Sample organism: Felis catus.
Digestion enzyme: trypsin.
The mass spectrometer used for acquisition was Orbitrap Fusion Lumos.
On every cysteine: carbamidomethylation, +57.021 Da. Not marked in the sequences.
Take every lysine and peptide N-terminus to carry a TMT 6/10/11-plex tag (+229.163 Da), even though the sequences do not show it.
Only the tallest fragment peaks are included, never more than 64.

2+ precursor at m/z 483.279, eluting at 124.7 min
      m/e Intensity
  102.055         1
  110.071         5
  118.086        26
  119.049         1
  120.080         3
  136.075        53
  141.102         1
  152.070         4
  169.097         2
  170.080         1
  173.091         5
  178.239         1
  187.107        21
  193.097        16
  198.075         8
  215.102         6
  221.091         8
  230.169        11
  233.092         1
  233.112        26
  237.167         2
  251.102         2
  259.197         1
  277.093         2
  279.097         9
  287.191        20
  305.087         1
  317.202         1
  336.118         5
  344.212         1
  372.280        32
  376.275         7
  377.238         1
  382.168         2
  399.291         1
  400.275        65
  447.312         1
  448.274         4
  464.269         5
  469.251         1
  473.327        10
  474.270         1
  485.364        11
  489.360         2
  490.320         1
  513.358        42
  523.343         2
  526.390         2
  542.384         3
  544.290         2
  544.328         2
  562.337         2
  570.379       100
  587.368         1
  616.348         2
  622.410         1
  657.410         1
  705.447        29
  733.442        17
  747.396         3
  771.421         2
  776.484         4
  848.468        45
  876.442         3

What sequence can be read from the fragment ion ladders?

Given a precursor m/z of 483.279 and a charge of 2+, the neutral mass equals 964.543 Da.

Start at 1.007 (a proton) and follow the b series from the N-terminus:
b1 287.191: +286.184 = G with the terminal +229.16
b2 400.275: +113.084 = L/I
b3 513.358: +113.083 = L/I
b4 570.379: +57.021 = G
b5 733.442: +163.063 = Y
b6 848.468: +115.026 = D
Mass difference, last b ion to MH+ minus H2O: 99.07 = V

The matched peptide reads GIIGYDV and has a calculated mass of 964.543 Da. Caveat: nothing in these steps tells L from I.

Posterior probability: 98%
Fragment annotation:
118.09,y(1)+
233.11,y(2)+
287.19,b(1)+
400.28,b(2)+
513.36,b(3)+
570.38,b(4)+
733.44,b(5)+
848.47,b(6)+
215.10,y(2)-H2O+
259.20,a(1)+
372.28,a(2)+
485.36,a(3)+
542.38,a(4)+
705.45,a(5)+
474.27,precursor-H2O++
193.10,internal-GY-CO
221.09,internal-GY
251.10,internal-YD-CO
279.10,internal-YD
336.12,internal-GYD
136.08,imm. Y
230.17,tag ion